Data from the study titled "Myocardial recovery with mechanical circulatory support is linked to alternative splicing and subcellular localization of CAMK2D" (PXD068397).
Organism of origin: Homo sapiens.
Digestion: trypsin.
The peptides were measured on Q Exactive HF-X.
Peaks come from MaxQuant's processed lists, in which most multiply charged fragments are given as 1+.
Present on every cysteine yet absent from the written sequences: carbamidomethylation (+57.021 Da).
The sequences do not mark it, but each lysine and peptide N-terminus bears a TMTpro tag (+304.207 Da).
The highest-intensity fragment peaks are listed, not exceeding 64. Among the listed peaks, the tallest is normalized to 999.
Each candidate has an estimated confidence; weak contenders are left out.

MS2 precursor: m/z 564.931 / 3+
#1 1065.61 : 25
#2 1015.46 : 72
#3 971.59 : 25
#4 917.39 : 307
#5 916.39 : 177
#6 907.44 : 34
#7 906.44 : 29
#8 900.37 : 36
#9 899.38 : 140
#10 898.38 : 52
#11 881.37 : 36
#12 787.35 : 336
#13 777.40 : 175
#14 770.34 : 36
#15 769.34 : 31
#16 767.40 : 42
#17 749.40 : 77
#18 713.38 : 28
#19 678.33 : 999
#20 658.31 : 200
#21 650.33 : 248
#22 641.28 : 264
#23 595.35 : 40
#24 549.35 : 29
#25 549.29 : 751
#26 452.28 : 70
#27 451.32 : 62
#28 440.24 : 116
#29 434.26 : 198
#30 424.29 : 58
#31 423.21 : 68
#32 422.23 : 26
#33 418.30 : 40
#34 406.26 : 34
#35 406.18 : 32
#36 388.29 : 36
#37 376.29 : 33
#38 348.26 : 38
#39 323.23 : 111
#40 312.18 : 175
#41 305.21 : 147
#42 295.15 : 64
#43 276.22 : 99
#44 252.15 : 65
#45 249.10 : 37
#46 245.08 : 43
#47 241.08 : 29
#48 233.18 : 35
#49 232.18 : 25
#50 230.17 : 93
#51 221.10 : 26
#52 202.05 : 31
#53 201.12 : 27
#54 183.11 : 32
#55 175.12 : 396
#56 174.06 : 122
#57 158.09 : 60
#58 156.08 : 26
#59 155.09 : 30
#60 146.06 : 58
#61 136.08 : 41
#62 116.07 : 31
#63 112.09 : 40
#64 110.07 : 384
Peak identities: 175.12: y(1) | 312.18: y(2) | 440.24: y(3) | 658.31: y(4) | 787.35: y(5) | 916.39: y(6) | 1015.46: y(7) | 434.26: b(1) | 549.29: b(2) | 678.33: b(3) | 777.40: b(4) | 906.44: b(5) | 158.09: y(1)-NH3 | 295.15: y(2)-NH3 | 422.23: y(3)-H2O | 423.21: y(3)-NH3 | 641.28: y(4)-NH3 | 769.34: y(5)-H2O | 898.38: y(6)-H2O | 406.26: a(1) | 650.33: a(3) | 749.40: a(4) | 245.08: int(DE) | 110.07: imm. H | 112.09: imm. R-NH3 | 305.21: cleaved tag
Ranked matches:
1) EDEVEEW(diox)QHR	0.90
Chemical formula: C65[13C]7H106N18[15N]2O27; Theoretical neutral mass: 1691.7712 Da; Protein match: Ezrin (EZR, P15311); Residues: 439-448; Measured neutral mass: 1691.771 Da; Stretches of unproven order: none